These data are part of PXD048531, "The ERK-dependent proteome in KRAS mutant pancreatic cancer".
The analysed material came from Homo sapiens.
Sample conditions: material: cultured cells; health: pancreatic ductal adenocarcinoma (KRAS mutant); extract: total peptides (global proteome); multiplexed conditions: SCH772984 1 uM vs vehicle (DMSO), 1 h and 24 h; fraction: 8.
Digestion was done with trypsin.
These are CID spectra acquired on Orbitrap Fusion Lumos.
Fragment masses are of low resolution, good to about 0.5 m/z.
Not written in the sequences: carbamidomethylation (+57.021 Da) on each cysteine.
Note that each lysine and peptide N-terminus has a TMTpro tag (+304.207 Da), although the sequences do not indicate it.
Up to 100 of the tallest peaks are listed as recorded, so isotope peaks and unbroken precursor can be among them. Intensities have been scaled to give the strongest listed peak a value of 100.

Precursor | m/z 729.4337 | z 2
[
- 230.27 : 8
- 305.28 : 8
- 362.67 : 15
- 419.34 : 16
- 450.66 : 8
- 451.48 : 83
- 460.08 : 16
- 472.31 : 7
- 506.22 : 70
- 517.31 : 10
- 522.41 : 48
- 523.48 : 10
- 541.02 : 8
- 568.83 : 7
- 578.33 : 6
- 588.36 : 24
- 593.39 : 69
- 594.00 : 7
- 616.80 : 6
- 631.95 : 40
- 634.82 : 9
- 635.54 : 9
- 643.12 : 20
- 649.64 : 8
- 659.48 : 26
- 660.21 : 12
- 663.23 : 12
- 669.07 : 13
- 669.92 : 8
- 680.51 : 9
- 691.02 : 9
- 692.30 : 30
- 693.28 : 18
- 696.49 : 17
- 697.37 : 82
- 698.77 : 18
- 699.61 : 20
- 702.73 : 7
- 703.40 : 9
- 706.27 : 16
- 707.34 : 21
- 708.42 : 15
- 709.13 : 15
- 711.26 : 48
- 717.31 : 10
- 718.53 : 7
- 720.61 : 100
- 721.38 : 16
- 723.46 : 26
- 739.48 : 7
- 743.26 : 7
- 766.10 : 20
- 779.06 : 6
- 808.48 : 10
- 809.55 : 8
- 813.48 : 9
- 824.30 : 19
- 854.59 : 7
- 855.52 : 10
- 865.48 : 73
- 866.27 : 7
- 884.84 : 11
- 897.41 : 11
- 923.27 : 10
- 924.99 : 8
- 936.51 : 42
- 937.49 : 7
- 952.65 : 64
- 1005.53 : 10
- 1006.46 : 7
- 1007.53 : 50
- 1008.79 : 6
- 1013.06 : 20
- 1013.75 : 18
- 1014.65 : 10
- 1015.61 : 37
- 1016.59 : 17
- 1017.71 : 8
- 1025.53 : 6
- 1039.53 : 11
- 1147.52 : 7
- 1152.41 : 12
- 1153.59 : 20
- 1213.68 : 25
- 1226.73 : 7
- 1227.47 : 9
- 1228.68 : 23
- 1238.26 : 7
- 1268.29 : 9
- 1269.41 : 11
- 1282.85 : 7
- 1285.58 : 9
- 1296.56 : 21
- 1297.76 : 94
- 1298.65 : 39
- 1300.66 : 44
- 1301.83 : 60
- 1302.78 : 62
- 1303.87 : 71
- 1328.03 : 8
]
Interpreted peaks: 451.48 -> y1 +K, 522.41 -> y2 +A, 593.39 -> y3 +A, 692.30 -> y4 +V, 855.52 -> y5 +Y, 952.65 -> y6 +P, 1039.53 -> y7 +S, 419.34 -> b2 +GG, 506.22 -> b3 +S, 865.48 -> b6 +PYV, 936.51 -> b7 +A, 1007.53 -> b8 +A, 720.61 -> prec-H2O(2+), 523.48 -> y2+i, 693.28 -> y4+i, 937.49 -> b7+i
Interpretation: GGSPYVAAK
Match probability: 0.99
Lower-ranked matches: none close
Modified residues: only the fixed ones | Cleavages seen: 7 of 8 | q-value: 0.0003 | Taxon: Homo sapiens | Order taken from the database: G1-G2